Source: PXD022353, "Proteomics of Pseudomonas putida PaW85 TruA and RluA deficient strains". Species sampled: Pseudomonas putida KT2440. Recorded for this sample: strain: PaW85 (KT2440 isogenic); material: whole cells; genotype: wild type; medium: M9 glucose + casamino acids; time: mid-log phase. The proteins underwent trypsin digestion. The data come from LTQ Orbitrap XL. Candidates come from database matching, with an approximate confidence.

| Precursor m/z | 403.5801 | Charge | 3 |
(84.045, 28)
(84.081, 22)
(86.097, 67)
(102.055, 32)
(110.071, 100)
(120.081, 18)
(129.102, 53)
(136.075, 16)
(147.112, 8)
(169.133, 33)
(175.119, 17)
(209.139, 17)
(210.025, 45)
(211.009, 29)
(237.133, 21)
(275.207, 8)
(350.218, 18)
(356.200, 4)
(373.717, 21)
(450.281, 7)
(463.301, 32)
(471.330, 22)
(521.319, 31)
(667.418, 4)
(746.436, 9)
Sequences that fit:
- HVILPQAFKR - secure, 99%
Calculated mass: 1207.7190 Da | Error: -0.4 ppm | Neutral mass: 1207.718 Da | Order taken from the database: H1-V2, P5-Q6, F8-K9
Peak annotations: 84.05 Imm-Q-NH3; 84.08 Imm-K-NH3; 86.10 Imm-L/I; 110.07 Imm-H; 120.08 Imm-F; 175.12 y1; 209.14 a2; 237.13 b2; 350.22 b3; 373.72 y6++; 450.28 y3; 463.30 b4; 521.32 y4; 746.44 y6